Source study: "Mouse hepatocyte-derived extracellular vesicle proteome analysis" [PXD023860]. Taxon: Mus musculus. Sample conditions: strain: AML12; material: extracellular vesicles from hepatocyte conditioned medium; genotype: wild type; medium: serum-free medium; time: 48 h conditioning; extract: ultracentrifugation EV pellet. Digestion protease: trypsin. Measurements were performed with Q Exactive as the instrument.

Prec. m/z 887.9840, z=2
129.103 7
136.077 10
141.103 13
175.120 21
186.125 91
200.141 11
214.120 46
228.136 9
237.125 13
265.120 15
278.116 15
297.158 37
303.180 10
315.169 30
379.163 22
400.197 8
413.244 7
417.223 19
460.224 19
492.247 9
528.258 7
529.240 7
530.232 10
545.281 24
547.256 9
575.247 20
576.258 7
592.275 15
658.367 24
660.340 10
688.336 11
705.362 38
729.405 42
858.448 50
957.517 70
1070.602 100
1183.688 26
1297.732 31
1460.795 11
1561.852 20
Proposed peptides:
1. (+57.02)-GVTYNIIVEALQNQR, medium
Neutral mass: 1773.953 Da
Peak identities:
m/z 175.120: y1
m/z 303.180: y2
m/z 417.223: y3
m/z 545.281: y4
m/z 658.367: y5
m/z 729.405: y6
m/z 858.448: y7
m/z 957.517: y8
m/z 1070.602: y9
m/z 1183.688: y10
m/z 1297.732: y11
m/z 1460.795: y12
m/z 1561.852: y13
m/z 214.120: b2
m/z 315.169: b3
m/z 592.275: b5
m/z 705.362: b6
m/z 400.197: y3-NH3
m/z 528.258: y4-NH3
m/z 297.158: b3-H2O
m/z 460.224: b4-H2O
m/z 575.247: b5-NH3
m/z 688.336: b6-NH3
m/z 186.125: a2
m/z 200.141: NI-CO internal
m/z 228.136: NI internal
m/z 237.125: TY-CO internal
m/z 265.120: TY internal
m/z 278.116: YN internal
m/z 379.163: TYN internal
m/z 413.244: IVEA internal
m/z 492.247: TYNI internal
m/z 136.077: immonium Y